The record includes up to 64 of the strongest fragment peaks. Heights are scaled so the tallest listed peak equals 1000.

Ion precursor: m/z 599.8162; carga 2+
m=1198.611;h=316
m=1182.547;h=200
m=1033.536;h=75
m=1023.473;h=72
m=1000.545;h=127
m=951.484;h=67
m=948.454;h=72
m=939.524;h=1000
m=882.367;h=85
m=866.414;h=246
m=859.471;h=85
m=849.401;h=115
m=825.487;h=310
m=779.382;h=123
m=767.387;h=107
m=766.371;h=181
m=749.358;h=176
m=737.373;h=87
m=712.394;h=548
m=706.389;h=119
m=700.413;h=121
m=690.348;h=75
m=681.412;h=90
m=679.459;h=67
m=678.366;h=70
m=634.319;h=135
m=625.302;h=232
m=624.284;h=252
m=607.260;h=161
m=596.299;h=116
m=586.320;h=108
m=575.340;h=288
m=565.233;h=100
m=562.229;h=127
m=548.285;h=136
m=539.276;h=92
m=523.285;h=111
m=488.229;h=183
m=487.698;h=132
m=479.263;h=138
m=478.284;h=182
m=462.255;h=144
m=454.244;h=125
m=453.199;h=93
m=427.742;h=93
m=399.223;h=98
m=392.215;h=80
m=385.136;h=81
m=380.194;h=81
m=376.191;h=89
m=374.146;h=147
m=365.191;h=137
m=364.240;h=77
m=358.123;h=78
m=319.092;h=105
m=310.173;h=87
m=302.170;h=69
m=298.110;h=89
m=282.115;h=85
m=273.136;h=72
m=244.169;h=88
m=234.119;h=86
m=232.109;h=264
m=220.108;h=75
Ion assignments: 462.255 = y4+, 575.340 = y5+ +I, 712.394 = y6+ +H, 825.487 = y7+ +L, 939.524 = y8+ +N, 374.146 = b3+ +C[+57.0215]VN, 624.284 = b5+ +LH, 737.373 = b6+ +I, 866.414 = b7+ +E, 607.260 = b5-NH3+, 849.401 = b7-NH3+, 948.454 = b8-NH3+, 232.109 = a2+, 596.299 = a5+, 1198.611 = precursor+, 365.191 = int(NLH)
Assignment: C[+57.0215]VNLHIEVSK
Estimated confidence: 99%
Runners-up: none found
Elemental formula: C51H87N15O16S
Intensity explained: 45%
Cleavages seen: 6 of 9
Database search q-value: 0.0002
Protein: F-actin-capping protein subunit alpha-3 (Capza3, P70190)
Organism: Mus musculus

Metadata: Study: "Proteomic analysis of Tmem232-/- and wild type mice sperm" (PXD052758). This sample is of Mus musculus origin. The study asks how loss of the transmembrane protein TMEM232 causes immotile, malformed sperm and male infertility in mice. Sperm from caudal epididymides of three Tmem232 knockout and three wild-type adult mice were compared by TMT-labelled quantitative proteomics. Recorded for this sample: material: sperm from caudal epididymis; time: 8 weeks old; multiplexed genotypes: Tmem232 knockout and wild type. Digestion was done with trypsin. Measured on timsTOF Pro. The software merged each recognised isotope cluster into one peak at charge 1.